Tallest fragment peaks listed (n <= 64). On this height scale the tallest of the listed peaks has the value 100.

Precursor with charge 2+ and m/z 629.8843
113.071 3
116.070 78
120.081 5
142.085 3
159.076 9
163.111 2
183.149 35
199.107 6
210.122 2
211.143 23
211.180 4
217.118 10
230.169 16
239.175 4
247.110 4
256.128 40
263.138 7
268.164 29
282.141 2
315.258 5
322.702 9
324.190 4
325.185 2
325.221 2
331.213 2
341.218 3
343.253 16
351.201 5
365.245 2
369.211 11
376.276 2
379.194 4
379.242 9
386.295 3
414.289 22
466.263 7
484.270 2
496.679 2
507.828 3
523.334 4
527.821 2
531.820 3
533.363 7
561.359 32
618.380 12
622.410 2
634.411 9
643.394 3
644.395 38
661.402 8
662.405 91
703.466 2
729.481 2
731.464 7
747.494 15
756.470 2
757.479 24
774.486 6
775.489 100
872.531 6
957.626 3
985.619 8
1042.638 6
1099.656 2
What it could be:
1. [TMT6plex]-LAFTLPLGTP - 99%
Calculated monoisotopic mass: 1257.7536 Da | Error: +0.4 ppm | Bond coverage: 9 of 9 | Protein: Gamma-secretase subunit PEN-2 (PSENEN, A0A8V0X5P8) | Protein positions: 117-126 | Neutral mass: 1257.754 Da | Order not fixed by the main ion series: none
Ions assigned: 116.070 [y1] | 120.081 [F immonium] | 159.076 [internal GT] | 183.149 [internal LP-CO] | 199.107 [y2-H2O] | 211.143 [internal LP] | 217.118 [y2] | 230.169 [cleaved tag] | 256.128 [y3-H2O] | 268.164 [internal PLG] | 315.258 [a1] | 343.253 [b1] | 369.211 [y4-H2O] | 386.295 [a2] | 414.289 [b2] | 466.263 [y5-H2O] | 484.270 [y5] | 533.363 [a3] | 561.359 [b3] | 634.411 [a4] | 644.395 [b4-H2O] | 662.405 [b4] | 747.494 [a5] | 757.479 [b5-H2O] | 775.489 [b5] | 872.531 [b6] | 957.626 [a7] | 985.619 [b7] | 1042.638 [b8]

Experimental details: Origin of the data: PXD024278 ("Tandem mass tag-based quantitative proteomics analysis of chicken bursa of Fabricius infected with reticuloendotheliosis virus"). Source organism: Gallus gallus. The sample: strain: specific-pathogen-free chicken; material: bursa of Fabricius; fraction: 5. Peptides were produced with trypsin as the protease. Setup: Q Exactive Plus, HCD.